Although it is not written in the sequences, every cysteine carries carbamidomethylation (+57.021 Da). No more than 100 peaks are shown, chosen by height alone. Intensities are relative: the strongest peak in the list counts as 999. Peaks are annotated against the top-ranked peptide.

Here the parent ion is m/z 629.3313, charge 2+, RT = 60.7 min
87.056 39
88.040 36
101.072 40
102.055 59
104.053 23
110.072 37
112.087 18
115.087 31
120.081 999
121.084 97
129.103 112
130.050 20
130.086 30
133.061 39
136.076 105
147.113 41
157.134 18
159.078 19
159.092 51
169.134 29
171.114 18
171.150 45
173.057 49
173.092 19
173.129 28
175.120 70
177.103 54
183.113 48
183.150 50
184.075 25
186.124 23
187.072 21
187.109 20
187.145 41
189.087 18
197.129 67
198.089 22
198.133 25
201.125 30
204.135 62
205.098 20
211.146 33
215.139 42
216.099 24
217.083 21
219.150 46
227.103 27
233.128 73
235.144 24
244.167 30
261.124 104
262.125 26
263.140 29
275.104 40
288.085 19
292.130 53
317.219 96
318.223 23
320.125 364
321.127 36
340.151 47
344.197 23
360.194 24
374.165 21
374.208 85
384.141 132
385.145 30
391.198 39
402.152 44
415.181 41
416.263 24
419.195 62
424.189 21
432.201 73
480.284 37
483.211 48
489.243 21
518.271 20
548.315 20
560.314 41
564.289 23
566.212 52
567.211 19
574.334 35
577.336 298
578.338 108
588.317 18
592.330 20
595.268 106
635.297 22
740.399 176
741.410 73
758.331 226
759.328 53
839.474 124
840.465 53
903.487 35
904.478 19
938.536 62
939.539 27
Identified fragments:
147.113  y1
204.135  y2
317.219  y3
480.284  y4
577.336  y5
740.399  y6
839.474  y7
938.536  y8
173.057  b2
320.125  b3
419.195  b4
129.103  y1-H2O
130.086  y1-NH3
186.124  y2-H2O
187.109  y2-NH3
560.314  y5-NH3
88.040  a1
292.130  a3
391.198  a4
171.114  internal-LG
177.103  internal-GF-CO
205.098  internal-GF
233.128  internal-YP-CO
235.144  internal-VY-CO
261.124  internal-YP
263.140  internal-VY
360.194  internal-VYP
374.208  internal-PYL
424.189  internal-YPY
120.081  imm. F
136.076  imm. Y
121.084  imm. F+i
262.125  internal-YP+i
318.223  y3+i
321.127  b3+i
578.338  y5+i
939.539  y8+i
Call: DGFVVYPYLGK
Conf.: 99%
Chemical formula: C62H88N12O16
Explained intensity: 59%
Neutral mass: 1256.648 Da
Stretches of unproven order: D1-G2

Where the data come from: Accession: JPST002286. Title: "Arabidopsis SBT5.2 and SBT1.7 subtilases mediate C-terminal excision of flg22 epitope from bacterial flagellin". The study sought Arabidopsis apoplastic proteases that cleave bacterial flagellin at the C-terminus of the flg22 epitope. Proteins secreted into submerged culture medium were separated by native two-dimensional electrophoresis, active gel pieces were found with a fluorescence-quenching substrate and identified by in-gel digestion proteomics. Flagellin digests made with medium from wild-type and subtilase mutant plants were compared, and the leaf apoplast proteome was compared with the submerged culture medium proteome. Digestion was done with trypsin. Tandem mass spectra were obtained on Q Exactive by means of HCD fragmentation.